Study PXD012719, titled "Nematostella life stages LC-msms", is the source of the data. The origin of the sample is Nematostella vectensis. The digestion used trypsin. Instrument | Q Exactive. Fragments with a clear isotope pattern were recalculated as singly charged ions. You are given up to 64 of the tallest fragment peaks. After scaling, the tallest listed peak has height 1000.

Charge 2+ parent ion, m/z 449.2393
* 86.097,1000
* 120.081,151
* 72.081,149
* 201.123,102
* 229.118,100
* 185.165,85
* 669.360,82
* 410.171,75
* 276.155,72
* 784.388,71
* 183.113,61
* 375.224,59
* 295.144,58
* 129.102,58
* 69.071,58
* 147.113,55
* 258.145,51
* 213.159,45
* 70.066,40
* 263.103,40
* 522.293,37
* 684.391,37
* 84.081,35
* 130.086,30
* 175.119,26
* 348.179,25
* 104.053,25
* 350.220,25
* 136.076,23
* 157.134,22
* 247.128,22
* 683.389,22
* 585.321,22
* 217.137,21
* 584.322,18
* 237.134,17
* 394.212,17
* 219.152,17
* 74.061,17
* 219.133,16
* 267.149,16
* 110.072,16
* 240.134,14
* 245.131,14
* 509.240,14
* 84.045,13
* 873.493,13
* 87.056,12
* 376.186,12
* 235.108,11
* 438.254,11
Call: IDFFVEK 99%
Precursor mass error: -0.4 ppm; Explained intensity: 76%; Backbone bonds with an ion: 6 of 6; Protein match: Alanine--tRNA ligase (NEMVEDRAFT_v1g189992, A7SHU9); Location: 15-21; Precursor neutral mass: 896.464 Da; Specificity: one end was not made by the enzyme; Order taken from the database: none
Identified fragments: immonium L/I at 86.097; immonium F at 120.081; immonium V at 72.081; a2 at 201.123; b2 at 229.118; y5 at 669.360; DFF internal at 410.171; y2 at 276.155; y6 at 784.388; y3 at 375.224; FF internal at 295.144; y1-H2O at 129.102; y1 at 147.113; y2-H2O at 258.145; DF internal at 263.103; y4 at 522.293; immonium K-NH3 at 84.081; y1-NH3 at 130.086; FFV internal at 394.212; FF-CO internal at 267.149; DFFV internal at 509.240; immonium E-H2O at 84.045; b3 at 376.186; DF-CO internal at 235.108